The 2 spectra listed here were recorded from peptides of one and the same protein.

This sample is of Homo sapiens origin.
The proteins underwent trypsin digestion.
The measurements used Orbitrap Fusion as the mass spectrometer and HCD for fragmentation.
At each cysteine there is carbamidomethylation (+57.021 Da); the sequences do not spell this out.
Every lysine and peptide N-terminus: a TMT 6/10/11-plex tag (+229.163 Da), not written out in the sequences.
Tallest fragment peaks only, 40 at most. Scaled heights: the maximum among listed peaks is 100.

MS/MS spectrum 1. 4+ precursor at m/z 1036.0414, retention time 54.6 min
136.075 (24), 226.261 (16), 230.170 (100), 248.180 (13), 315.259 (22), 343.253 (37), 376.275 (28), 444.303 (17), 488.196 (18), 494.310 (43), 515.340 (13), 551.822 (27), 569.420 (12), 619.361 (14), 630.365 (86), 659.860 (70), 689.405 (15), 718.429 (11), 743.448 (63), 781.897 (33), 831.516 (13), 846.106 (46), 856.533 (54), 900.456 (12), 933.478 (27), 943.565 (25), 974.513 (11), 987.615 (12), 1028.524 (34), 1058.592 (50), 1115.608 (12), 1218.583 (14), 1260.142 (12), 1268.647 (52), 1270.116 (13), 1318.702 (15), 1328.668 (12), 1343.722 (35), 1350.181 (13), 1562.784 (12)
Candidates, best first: {"ITADLLSN(deam)GIDVYPQKEFDEDSEDRLVNEK": 0.98}
Peak assignments:
y1 376.275
y3 619.361
y4 718.429
y5 831.516
y6 987.615
y6 2+ 494.310
y7 2+ 551.822
y9 2+ 659.860
y11 1562.784
y11 2+ 781.897
y17 2+ 1268.647
y17 3+ 846.106
y18 2+ 1350.181
y18 3+ 900.456
y19 3+ 933.478
y22 3+ 1028.524
b1 343.253
b2 444.303
b3 515.340
b4 630.365
b5 743.448
b6 856.533
b7 943.565
b8 1058.592
b9 1115.608
b11 1343.722
y17-NH3 2+ 1260.142
a1 315.259
internal PQKEFD 974.513
immonium Y 136.075
tag ion 230.170

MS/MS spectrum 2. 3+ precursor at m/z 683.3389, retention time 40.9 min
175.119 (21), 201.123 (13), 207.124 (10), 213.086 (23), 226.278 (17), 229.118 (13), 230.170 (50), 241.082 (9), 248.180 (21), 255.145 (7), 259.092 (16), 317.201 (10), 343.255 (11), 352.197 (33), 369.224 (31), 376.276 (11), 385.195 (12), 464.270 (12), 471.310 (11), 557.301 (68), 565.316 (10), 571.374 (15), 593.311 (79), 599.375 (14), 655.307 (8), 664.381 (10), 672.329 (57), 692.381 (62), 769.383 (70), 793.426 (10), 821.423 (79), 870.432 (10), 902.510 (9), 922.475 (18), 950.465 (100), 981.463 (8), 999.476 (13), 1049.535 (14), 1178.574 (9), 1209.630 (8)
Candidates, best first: {"SFEVEEVETPN(deam)STPPR": 0.99}
Peak assignments:
y1 175.119
y3 369.224
y5 557.301
y6 672.329
y7 769.383
y7 2+ 385.195
y8 870.432
y9 999.476
b1 317.201
b2 464.270
b3 593.311
b4 692.381
b5 821.423
b6 950.465
b7 1049.535
b8 1178.574
y2-NH3 255.145
y3-NH3 352.197
y6-NH3 655.307
y9-H2O 981.463
a3 565.316
a4 664.381
a5 793.426
a6 922.475
internal EV-CO 201.123
internal PN(deam) 213.086
internal EV 229.118
internal EE-H2O 241.082
internal EE 259.092
tag ion 230.170

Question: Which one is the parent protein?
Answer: Septin-9 (SEPTIN9, Q9UHD8).

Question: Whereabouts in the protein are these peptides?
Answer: SFEVEEVETPNSTPPR (30-45), ITADLLSNGIDVYPQKEFDEDSEDRLVNEK (461-490).

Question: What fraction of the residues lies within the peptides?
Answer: Sequence coverage: 46/586 residues, 8%.